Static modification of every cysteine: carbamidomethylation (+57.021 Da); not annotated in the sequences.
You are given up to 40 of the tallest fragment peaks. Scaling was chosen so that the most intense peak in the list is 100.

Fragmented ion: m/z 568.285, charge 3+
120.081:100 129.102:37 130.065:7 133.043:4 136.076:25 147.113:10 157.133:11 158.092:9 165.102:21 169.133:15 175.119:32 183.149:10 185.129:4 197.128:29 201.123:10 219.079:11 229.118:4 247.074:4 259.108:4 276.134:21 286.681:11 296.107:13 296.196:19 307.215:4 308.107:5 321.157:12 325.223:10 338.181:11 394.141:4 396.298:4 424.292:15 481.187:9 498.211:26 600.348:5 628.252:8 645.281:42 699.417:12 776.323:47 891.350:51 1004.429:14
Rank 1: FQKPVVIDMFCYR
ID confidence: 99%
Modifications: only the fixed ones
Cleavages seen: 9 of 12
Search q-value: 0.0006
Precursor neutral mass: 1701.833 Da
Residues whose order the peaks leave open: F1-Q2, K3-V5
Annotated peaks:
Imm-F 120.081
Imm-C(cam) 133.043
Imm-Y 136.076
y1-NH3 158.092
int. PV-CO 169.133
y1 175.119
int. PV 197.128
int. ID-CO 201.123
int. DM-CO 219.079
int. ID 229.118
int. DM 247.074
b2-NH3 259.108
b2 276.134
int. PVV 296.196
int. FC 308.107
y2-NH3 321.157
int. KPV 325.223
y2 338.181
int. DMF 394.141
int. KPVV 424.292
y3-NH3 481.187
y3 498.211
b5 600.348
y4-NH3 628.252
y4 645.281
b6 699.417
y5 776.323
y6 891.350
y7 1004.429

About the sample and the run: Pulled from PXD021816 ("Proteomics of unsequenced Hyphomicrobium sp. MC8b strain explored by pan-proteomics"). Sample origin: Hyphomicrobium sp. MC8b. Sample details: strain: MC8b; material: cells; medium: mineral minimal medium; time: exponential phase; genome: PRJEB40967. The digest was prepared with trypsin. Tandem mass spectra were obtained on Q Exactive HF.